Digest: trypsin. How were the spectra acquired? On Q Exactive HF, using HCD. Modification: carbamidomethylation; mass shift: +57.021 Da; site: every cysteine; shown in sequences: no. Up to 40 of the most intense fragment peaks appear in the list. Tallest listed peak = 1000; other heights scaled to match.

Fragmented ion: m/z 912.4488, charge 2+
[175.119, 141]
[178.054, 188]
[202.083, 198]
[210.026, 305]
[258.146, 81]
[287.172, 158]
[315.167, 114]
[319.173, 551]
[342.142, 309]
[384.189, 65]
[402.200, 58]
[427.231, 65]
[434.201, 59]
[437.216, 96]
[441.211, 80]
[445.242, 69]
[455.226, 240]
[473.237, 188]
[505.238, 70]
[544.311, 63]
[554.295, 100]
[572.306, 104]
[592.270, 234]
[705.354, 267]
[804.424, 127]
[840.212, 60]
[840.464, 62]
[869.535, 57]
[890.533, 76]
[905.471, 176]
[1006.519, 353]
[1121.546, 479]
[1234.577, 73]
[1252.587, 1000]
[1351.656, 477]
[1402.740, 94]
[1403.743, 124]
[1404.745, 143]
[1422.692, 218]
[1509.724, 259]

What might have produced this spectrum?
1. SGGLSAVMDTTVLSADGSR | 99%

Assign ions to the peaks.
175.119 [y1], 319.173 [y3], 434.201 [y4], 505.238 [y5], 592.270 [y6], 705.354 [y7], 804.424 [y8], 905.471 [y9], 1006.519 [y10], 1121.546 [y11], 1252.587 [y12], 1351.656 [y13], 1422.692 [y14], 1509.724 [y15], 202.083 [b3], 315.167 [b4], 402.200 [b5], 473.237 [b6], 572.306 [b7], 1234.577 [y12-H2O], 384.189 [b5-H2O], 455.226 [b6-H2O], 554.295 [b7-H2O], 287.172 [a4], 445.242 [a6], 544.311 [a7], 258.146 [internal-GLS]

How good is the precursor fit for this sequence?
With a calculated m/z of 912.4438, the error comes to +5.5 ppm.